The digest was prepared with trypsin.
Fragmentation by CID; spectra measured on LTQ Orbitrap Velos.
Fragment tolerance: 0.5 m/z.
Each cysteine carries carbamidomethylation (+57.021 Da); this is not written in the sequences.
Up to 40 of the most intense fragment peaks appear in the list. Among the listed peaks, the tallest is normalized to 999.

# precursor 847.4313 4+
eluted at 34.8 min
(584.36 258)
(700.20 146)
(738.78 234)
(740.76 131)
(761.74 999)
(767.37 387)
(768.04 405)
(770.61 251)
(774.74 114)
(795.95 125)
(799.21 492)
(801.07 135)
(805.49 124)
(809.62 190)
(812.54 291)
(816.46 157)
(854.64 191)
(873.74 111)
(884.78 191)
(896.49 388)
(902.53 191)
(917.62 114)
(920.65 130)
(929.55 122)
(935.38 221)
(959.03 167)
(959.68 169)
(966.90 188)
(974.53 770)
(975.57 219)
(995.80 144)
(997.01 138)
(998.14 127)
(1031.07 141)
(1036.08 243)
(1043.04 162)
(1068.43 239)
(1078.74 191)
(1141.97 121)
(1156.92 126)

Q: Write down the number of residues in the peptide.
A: The peptide is 31 residues long.

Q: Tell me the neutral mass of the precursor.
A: The m/z less the proton mass (1.00728), all multiplied by 4, is 3385.696 Da.

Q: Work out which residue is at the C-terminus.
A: K, that is, lysine.

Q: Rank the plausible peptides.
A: AIFTGHSAVVEDVAWHLLHESLFGSVADDQK[+8.0142] 0.99

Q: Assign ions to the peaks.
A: 974.53: y(9) | 767.37: b(8)-H2O or b(21)+++ | 584.36: y(5) | 770.61: y(7) | 975.57: y(9) isotope | 884.78: b(9) | 902.53: y(16)++ or b(25)+++ | 966.90: y(26)+++ | 1043.04: b(19)++ | 995.80: y(17)++ | 1031.07: y(18)++ | 917.62: b(17)++

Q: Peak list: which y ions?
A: y5, y7, y9, y17, y18 and y26.

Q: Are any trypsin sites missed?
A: No.

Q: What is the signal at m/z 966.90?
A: The ion at m/z 966.90 is y(26)+++, corresponding to the last 26 residues (HSAVVEDVAWHLLHESLFGSVADDQK), charge 3+.

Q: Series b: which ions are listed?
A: b9, b17 and b19.